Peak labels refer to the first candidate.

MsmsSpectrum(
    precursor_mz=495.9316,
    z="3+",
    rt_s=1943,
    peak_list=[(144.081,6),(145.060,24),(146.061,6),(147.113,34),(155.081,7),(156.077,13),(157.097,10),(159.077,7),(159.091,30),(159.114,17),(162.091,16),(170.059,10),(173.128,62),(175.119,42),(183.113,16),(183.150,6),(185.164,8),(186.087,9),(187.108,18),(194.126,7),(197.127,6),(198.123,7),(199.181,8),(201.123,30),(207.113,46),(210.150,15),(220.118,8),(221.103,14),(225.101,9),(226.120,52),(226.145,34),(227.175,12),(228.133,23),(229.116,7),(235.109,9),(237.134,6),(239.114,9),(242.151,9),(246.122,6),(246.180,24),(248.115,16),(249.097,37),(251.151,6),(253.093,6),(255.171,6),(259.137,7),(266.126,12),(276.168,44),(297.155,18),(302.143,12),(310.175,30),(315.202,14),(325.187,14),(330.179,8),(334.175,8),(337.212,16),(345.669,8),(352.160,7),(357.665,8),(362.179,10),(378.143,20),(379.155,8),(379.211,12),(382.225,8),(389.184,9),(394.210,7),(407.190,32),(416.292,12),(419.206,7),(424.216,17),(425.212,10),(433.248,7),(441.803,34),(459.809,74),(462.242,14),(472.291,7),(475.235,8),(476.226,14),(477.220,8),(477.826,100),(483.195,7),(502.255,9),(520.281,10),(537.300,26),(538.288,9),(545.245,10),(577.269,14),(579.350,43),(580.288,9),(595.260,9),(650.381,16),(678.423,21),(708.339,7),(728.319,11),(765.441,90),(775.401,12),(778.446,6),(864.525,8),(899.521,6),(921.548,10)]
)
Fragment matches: y_1 (147.113) | b_2-H2O (248.115) | b_2-NH3 (249.097) | b_2 (266.126) | y_2 (310.175) | b_7-H2O++ (345.669) | b_3-NH3 (362.179) | b_3 (379.211) | y_3-NH3 (407.190) | b_4-NH3 (419.206) | y_3 (424.216) | b_5-H2O (475.235) | b_5-NH3 (476.226) | y_4-NH3 (520.281) | y_4 (537.300) | b_6 (580.288) | y_5 (650.381) | b_7 (708.339) | y_6 (778.446)
First choice: QHLGGSQQLLNYK (prob. 0.99)
PTMs: none
Mass error: -0.4 ppm
Matched intensity: 18%
Backbone bonds with an ion: 9 of 12
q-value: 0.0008
Protein: Semenogelin-2 (SEMG2, Q02383)
Location: 98-110
Measured neutral mass: 1484.773 Da
Stretches of unproven order: Q1-H2, G4-S6

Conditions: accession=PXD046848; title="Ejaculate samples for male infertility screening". The sample originates from Homo sapiens. Sample details: material: whole ejaculate; clinical group: healthy normozoospermic fertile. The digest was prepared with trypsin. Mass spectrometer: Q Exactive HF.